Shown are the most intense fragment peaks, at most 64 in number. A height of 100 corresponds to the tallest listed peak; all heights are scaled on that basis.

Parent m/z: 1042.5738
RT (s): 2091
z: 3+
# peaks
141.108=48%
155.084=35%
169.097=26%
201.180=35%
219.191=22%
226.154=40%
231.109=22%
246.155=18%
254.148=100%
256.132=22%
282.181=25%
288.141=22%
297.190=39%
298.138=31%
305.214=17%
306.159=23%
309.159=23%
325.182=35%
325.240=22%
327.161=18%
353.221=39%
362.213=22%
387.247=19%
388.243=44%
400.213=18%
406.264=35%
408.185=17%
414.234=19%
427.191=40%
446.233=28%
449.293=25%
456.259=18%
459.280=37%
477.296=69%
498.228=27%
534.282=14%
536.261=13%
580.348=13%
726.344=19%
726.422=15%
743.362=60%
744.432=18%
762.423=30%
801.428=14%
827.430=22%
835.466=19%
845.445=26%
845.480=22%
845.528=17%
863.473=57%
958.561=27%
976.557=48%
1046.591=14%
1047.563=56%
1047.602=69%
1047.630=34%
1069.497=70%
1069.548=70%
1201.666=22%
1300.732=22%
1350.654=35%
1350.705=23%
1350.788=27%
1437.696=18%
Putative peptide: (itraq8)-TAPTSTIAPGVVMASSPALPTQPAEEAAR
Reliability: 99%
Modified residues: an iTRAQ 8-plex tag on the N-terminus | Precursor mass error: +19.6 ppm | Explained intensity: 39% | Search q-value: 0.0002 | Source protein: Cyclic AMP-responsive element-binding protein 1 (Creb1, P15337) | Protein positions: 242-270 | Neutral mass: 3124.700 Da
Fragment assignments:
y2: 246.155
int PGV: 254.148
int IAP: 282.181
y5^2: 288.141
int PAE: 298.138
b1: 406.264
y4: 446.233
a2: 449.293
b2-H2O: 459.280
b2: 477.296
y7-NH3: 726.344
y7: 743.362
b5: 762.423
b6: 863.473
b7-H2O: 958.561
b7: 976.557
b8: 1047.602
b10: 1201.666
b11: 1300.732
y13: 1350.705

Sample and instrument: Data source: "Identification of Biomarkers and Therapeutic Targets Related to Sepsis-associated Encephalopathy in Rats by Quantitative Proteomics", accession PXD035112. Sampled organism(s): Rattus norvegicus. Conditions of this sample: strain: Sprague-Dawley; material: whole brain tissue; time: 24 h after surgery; mixed groups: cecal ligation and puncture sepsis and sham surgery. Digestion: trypsin. The mass spectrometer was TripleTOF 5600.